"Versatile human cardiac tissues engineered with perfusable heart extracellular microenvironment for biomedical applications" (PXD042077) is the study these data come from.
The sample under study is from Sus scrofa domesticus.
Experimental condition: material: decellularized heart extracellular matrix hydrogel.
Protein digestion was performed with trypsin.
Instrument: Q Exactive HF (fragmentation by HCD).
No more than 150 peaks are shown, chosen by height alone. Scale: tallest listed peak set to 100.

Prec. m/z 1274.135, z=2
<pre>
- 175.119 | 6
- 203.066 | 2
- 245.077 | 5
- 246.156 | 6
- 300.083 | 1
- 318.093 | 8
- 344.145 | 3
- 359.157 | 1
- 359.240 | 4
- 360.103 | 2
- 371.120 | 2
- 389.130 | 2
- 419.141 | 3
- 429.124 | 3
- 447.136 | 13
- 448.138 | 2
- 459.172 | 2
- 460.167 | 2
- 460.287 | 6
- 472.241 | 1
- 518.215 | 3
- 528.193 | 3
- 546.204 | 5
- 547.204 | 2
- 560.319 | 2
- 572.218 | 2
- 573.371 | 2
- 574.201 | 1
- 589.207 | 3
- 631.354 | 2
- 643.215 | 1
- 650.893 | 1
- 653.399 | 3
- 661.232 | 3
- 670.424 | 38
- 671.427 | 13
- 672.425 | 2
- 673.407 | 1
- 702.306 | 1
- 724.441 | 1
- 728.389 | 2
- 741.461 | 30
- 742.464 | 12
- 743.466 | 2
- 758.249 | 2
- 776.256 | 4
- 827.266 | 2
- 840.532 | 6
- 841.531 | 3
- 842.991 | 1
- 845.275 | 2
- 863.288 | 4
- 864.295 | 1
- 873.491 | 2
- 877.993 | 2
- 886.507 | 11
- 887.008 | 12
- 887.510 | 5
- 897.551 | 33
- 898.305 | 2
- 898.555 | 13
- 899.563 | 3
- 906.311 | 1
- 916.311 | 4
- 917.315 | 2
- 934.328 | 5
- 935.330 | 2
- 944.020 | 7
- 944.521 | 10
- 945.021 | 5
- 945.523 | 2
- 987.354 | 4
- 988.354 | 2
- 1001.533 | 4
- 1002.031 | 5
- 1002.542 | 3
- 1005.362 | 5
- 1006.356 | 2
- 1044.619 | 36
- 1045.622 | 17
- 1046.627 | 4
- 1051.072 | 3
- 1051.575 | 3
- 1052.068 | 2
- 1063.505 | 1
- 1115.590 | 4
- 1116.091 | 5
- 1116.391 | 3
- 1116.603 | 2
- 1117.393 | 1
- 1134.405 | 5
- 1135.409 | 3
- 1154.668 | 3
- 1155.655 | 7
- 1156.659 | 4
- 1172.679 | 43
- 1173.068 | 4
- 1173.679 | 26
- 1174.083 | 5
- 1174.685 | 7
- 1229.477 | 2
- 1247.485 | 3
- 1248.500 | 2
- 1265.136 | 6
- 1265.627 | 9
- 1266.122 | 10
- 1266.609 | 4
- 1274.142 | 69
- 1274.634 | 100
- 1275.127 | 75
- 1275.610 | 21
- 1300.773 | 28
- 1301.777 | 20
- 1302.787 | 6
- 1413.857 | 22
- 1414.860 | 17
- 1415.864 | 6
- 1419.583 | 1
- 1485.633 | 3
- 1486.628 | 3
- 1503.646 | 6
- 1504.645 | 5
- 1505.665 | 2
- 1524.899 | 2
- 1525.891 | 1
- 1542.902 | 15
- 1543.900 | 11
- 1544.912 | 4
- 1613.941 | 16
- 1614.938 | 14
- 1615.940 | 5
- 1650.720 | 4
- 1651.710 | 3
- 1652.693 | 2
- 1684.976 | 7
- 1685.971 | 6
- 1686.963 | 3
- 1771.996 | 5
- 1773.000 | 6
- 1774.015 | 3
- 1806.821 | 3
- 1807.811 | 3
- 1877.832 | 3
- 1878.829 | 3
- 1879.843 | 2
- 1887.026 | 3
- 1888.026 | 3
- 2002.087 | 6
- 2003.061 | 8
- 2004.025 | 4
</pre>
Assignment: SDDEVDDSAAELKQFGVAPLTIAR [99%]
Mods: none; Formula: C109H175N29O41; Explained intensity: 70%; Bond coverage: 22 of 23; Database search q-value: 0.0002; Observed mass: 2546.255 Da; Order taken from the database: S1-D2
Labelled peaks:
175.12: y1+
203.07: b2+
245.08: internal DE
246.16: y2+
300.08: b3-H2O+
318.09: b3+
344.15: internal DEV
359.16: internal SAAE
359.24: y3+
360.10: internal DDE
389.13: internal DDSA
419.14: a4+
429.12: b4-H2O+
447.14: b4+
448.14: b4+ 13C
459.17: internal DDEV
460.29: y4+
528.19: b5-H2O+
546.20: b5+
547.20: b5+ 13C
573.37: y5+
643.22: b6-H2O+
650.89: y12++
653.40: y6-NH3+
661.23: b6+
670.42: y6+
671.43: y6+ 13C
672.43: y6+ 13C2
724.44: y7-NH3+
741.46: y7+
742.46: y7+ 13C
743.47: y7+ 13C2
758.25: b7-H2O+
776.26: b7+
840.53: y8+
841.53: y8+ 13C
842.99: y16++
845.28: b8-H2O+
863.29: b8+
864.30: b8+ 13C
877.99: y17-NH3++
886.51: y17++
887.01: y17++ 13C
887.51: y17++ 13C2
897.55: y9+
898.56: y9+ 13C
899.56: y9+ 13C2
916.31: b9-H2O+
917.32: b9-H2O+ 13C
934.33: b9+
935.33: b9+ 13C
944.02: y18++
944.52: y18++ 13C
945.02: y18++ 13C2
945.52: y18++ 13C3
987.35: b10-H2O+
988.35: b10-H2O+ 13C
1001.53: y19++
1002.03: y19++ 13C
1005.36: b10+
1044.62: y10+
1045.62: y10+ 13C
1046.63: y10+ 13C2
1051.07: y20++
1051.58: y20++ 13C
1052.07: y20++ 13C2
1115.59: y21++
1116.09: y21++ 13C
1116.39: b11-H2O+
1116.60: y21++ 13C2
1117.39: b11-H2O+ 13C
1134.41: b11+
1135.41: b11+ 13C
1154.67: y11-H2O+
1155.66: y11-NH3+
1156.66: y11-NH3+ 13C
1172.68: y11+
1173.68: y11+ 13C
1174.69: y11+ 13C2
1229.48: b12-H2O+
1247.49: b12+
1265.14: precursor-H2O++
1265.63: precursor-H2O++ 13C
1266.12: precursor-H2O++ 13C2
1300.77: y12+
1301.78: y12+ 13C
1302.79: y12+ 13C2
1413.86: y13+
1414.86: y13+ 13C
1415.86: y13+ 13C2
1485.63: b14-H2O+
1486.63: b14-H2O+ 13C
1503.65: b14+
1504.65: b14+ 13C
1524.90: y14-H2O+
1525.89: y14-H2O+ 13C
1542.90: y14+
1543.90: y14+ 13C
1544.91: y14+ 13C2
1613.94: y15+
1614.94: y15+ 13C
1615.94: y15+ 13C2
1650.72: b15+
1651.71: b15+ 13C
1684.98: y16+
1685.97: y16+ 13C
1686.96: y16+ 13C2
1772.00: y17+
1773.00: y17+ 13C
1774.02: y17+ 13C2
1877.83: b18+
1878.83: b18+ 13C
1879.84: b18+ 13C2
1887.03: y18+
1888.03: y18+ 13C